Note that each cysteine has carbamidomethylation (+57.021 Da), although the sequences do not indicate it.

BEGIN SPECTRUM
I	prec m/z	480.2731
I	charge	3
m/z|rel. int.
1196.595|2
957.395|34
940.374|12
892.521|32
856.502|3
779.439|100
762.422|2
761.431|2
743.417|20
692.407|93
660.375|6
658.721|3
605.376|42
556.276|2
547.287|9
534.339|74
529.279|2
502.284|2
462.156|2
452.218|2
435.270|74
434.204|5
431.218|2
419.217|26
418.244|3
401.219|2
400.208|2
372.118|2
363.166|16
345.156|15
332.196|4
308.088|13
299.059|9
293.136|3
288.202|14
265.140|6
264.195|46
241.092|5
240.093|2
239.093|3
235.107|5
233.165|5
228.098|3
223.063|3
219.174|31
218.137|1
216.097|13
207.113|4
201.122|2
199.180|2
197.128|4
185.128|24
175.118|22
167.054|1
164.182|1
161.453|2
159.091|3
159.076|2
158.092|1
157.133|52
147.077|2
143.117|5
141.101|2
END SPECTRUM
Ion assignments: a2 157.133, y1-NH3 158.092, int(SA) 159.076, y1 175.118, b2 185.128, int(IS) 201.122, int(FS-CO) 207.113, int(SQ) 216.097, y3 2+ 218.137, int(FS) 235.107, y2 288.202, b3 332.196, int(FSQ-H2O) 345.156, int(FSQ) 363.166, b4-H2O 401.219, y3-NH3 418.244, y3 435.270, y9-NH3 2+ 502.284, b5-H2O 529.279, y4 534.339, b5 547.287, y5 605.376, b6 660.375, y6 692.407, y7-H2O 761.431, y7 779.439, y8 892.521
Assignment: ALFSQISSAVFLR
Match confidence: high
Theoretical neutral mass: 1437.7980 Da | Mass error: -0.4 ppm | Share of listed intensity explained: 70% | Bonds covered: 10 of 12 | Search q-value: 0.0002 | From protein: Laminin subunit alpha-5 (LAMA5, O15230) | Precursor neutral mass: 1437.797 Da | Order not shown by the fragments: A1-L2, S4-Q5

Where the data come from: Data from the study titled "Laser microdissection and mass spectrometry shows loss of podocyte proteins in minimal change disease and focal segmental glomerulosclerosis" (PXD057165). Species: Homo sapiens. Conditions of this sample: material: kidney glomeruli (laser-microdissected, FFPE biopsy); clinical group: membranous nephropathy. Digestion was done with trypsin. Acquisition instrument: Q Exactive.